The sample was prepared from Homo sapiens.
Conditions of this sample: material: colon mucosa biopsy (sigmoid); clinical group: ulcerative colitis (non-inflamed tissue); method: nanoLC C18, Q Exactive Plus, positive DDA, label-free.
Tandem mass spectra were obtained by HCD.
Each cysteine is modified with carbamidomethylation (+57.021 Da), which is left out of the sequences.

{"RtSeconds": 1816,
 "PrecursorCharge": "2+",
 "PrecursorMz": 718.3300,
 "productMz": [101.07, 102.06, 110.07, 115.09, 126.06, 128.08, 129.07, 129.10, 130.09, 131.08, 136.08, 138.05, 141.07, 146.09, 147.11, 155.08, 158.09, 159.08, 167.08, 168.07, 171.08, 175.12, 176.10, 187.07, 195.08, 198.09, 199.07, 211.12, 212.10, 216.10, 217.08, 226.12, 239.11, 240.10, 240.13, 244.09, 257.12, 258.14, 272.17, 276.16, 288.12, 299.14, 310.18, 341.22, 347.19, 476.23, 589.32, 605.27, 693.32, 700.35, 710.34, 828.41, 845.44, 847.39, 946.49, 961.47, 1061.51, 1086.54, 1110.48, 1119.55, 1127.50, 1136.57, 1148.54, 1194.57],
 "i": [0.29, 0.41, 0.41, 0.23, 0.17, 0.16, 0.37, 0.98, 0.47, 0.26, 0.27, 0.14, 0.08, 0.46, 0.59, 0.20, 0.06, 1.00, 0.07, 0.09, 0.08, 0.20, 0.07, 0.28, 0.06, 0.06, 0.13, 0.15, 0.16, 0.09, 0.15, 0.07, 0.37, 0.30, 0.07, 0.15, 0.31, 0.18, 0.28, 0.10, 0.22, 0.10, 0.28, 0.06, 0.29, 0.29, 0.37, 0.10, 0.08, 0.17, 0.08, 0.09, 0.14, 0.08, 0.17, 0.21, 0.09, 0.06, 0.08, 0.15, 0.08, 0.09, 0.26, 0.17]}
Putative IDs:
1) TGESDTQQIEAEK, probability 0.99
Mods: none
Chemical formula: C57H94N16O27
Precursor error: -1.4 ppm
Backbone bonds with an ion: 10 of 12
Matched peaks:
| m/z | ion |
|---|---|
| 101.07 | imm. Q |
| 102.06 | imm. E |
| 129.10 | y1-H2O+ |
| 130.09 | y1-NH3+ |
| 131.08 | a2+ |
| 141.07 | b2-H2O+ |
| 147.11 | y1+ |
| 159.08 | b2+ |
| 258.14 | y2-H2O+ |
| 276.16 | y2+ |
| 288.12 | b3+ |
| 347.19 | y3+ |
| 476.23 | y4+ |
| 589.32 | y5+ |
| 700.35 | y6-NH3+ |
| 828.41 | y7-NH3+ |
| 845.44 | y7+ |
| 946.49 | y8+ |
| 1061.51 | y9+ |
| 1148.54 | y10+ |